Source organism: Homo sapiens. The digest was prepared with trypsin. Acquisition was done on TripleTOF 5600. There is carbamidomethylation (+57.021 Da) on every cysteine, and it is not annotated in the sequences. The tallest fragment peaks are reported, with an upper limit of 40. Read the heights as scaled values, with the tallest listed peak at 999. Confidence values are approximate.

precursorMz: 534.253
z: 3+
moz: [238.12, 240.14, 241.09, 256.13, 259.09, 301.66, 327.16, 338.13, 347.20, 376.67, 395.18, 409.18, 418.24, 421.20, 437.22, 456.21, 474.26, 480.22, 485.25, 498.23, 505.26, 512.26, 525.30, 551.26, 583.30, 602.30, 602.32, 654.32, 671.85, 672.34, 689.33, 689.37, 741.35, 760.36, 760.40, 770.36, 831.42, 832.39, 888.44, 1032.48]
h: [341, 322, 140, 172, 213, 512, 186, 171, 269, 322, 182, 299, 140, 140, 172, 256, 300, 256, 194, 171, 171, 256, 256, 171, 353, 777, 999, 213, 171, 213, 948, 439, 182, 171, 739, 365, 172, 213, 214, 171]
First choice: EEPAAAGSGAASPSAAEK, high
Modified residues: none
Elemental formula: C65H105N19O28
Calculated mass: 1599.7376 Da
Share of listed intensity explained: 30%
Bonds covered: 8 of 17
Protein: Myristoylated alanine-rich C-kinase substrate (MARCKS, P29966)
Residues: 70-87
Organism: Homo sapiens
Stretches of unproven order: P3-A5, G7-S8, A10-S12, S14-A15, A16-K18
Fragment matches:
m/z 602.32: y6
m/z 301.66: y6 2+
m/z 409.18: b4-H2O
m/z 347.20: y3
m/z 456.21: internal-PSAAE
m/z 888.44: y10
m/z 259.09: b2
m/z 831.42: y9
m/z 338.13: b3-H2O
m/z 498.23: b5
m/z 505.26: y5
m/z 1032.48: y12